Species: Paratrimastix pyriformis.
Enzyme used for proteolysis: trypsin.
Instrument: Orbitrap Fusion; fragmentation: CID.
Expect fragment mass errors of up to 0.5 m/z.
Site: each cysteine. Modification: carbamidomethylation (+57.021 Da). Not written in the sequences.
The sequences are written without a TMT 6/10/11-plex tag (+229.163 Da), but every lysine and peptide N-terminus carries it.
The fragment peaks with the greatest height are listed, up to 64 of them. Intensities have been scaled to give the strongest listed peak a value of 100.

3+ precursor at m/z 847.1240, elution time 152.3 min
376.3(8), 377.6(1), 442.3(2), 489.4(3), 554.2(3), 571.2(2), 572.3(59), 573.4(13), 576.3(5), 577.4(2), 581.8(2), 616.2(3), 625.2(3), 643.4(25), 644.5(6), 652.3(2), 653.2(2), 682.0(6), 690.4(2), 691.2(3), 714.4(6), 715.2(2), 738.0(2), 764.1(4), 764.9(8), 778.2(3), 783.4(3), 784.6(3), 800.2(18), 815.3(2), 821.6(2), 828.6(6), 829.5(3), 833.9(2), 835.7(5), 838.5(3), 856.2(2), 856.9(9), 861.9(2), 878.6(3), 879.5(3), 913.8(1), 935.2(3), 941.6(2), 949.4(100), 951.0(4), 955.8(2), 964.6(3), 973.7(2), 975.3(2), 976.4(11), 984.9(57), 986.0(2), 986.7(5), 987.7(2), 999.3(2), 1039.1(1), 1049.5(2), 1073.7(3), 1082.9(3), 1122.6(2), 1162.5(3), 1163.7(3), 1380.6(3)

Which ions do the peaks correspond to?
- 376.3: y_1+
- 572.3: y_3+
- 573.4: y_3+ isotope
- 616.2: b_9-H2O++
- 643.4: y_4+
- 644.5: y_4+ isotope
- 714.4: y_5+
- 715.2: y_5+ isotope
- 800.2: b_12++
- 828.6: y_6+
- 829.5: y_6+ isotope
- 856.9: b_13++
- 949.4: b_15++
- 984.9: b_16++
- 1049.5: b_7+
- 1162.5: b_8+
- 1163.7: b_8+ isotope
- 1380.6: b_10+

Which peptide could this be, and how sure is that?
EFPDTTEISMFALNAAPVK (99%)

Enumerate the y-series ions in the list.
y1, y3, y4, y5 and y6.

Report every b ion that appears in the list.
b7, b8, b10, b12, b13, b15 and b16.

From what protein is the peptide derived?
Dynein heavy chain 8 (PAPYR_5947, A0ABQ8ULL9), residues 596 to 614.